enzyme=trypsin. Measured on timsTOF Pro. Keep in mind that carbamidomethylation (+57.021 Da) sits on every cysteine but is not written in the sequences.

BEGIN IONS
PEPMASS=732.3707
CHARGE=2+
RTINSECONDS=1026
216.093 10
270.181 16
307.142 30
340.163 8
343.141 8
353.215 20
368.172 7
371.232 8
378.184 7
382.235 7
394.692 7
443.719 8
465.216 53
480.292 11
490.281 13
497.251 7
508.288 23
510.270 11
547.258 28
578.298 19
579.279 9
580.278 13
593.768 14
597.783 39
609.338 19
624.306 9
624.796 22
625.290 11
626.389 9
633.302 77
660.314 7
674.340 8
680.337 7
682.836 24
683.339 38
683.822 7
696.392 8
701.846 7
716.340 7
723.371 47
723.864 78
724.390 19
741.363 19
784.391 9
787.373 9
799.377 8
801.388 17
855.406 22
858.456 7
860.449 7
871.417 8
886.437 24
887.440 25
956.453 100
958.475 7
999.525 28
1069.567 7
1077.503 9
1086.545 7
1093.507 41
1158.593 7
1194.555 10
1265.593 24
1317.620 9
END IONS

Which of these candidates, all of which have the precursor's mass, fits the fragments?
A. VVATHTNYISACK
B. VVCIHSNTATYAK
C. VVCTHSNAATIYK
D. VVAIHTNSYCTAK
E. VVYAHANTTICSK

It is A, VVATHTNYISACK.

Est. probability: 99%
Fragment matches: b3 at 270.181; y2 at 307.142; int THT at 340.163; b4-H2O at 353.215; b4 at 371.232; y3 at 378.184; b8++ at 443.719; y4 at 465.216; a5 at 480.292; b5-H2O at 490.281; b5 at 508.288; y9++ at 547.258; y5 at 578.298; y10++ at 597.783; b6 at 609.338; y11-H2O++ at 624.306; y11-NH3++ at 624.796; y11++ at 633.302; y12++ at 682.836; y12++ iso1 at 683.339; b7 at 723.371; precursor-NH3++ at 723.864; y6 at 741.363; y7 at 855.406; b8 at 886.437; b8 iso1 at 887.440; y8 at 956.453; b9 at 999.525; b10 at 1086.545; y9 at 1093.507; y10 at 1194.555; y11 at 1265.593; b12 at 1317.620